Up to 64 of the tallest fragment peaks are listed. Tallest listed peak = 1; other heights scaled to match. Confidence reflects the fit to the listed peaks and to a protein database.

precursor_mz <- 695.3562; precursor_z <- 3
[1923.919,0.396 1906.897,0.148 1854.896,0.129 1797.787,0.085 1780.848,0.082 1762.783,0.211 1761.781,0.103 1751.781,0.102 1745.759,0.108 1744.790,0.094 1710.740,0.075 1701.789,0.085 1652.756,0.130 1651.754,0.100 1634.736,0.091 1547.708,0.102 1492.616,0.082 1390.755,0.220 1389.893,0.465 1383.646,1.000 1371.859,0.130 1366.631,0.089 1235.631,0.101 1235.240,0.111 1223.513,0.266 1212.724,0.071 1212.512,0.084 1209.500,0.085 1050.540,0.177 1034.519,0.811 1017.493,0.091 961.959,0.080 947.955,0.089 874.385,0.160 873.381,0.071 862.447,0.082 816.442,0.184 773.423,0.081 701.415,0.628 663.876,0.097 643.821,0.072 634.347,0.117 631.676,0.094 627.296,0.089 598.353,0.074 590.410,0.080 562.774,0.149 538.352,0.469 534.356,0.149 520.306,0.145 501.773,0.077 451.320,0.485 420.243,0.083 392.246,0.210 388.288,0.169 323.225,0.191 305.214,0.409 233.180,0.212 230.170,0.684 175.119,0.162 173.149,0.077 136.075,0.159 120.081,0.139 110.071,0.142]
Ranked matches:
1) (+304.21)-SQNREDSFDYSK(+304.21) - 99%
Modifications: a TMTpro tag on the N-terminus and a TMTpro tag on K12
Chemical formula: C77[13C]14H140N20[15N]4O31
Monoisotopic mass: 2083.0467 Da
Backbone bonds with an ion: 8 of 11
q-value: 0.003
From protein: Tight junction protein 2 (Tjp2, Q9Z0U1)
Protein positions: 982-993
Precursor neutral mass: 2083.047 Da
Peak annotations: 1383.646 b9, 1034.519 b6, 701.415 y3, 451.320 y1, 538.352 y2, 305.214 cleaved tag, 392.246 b1, 816.442 y4, 1050.540 y6, 136.075 imm Y, 520.306 b2, 120.081 imm F, 634.347 b3, 1017.493 b6-17, 1366.631 b9-17, 773.423 b4-17

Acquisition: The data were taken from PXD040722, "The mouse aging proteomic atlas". Source species: Mus musculus. Conditions of this sample: strain: C57BL/6J; genotype: wild type; mixed in run: ages 6, 15, 24 and 30 months. Digestion was done with trypsin. Note that the instrument was Orbitrap Fusion Lumos.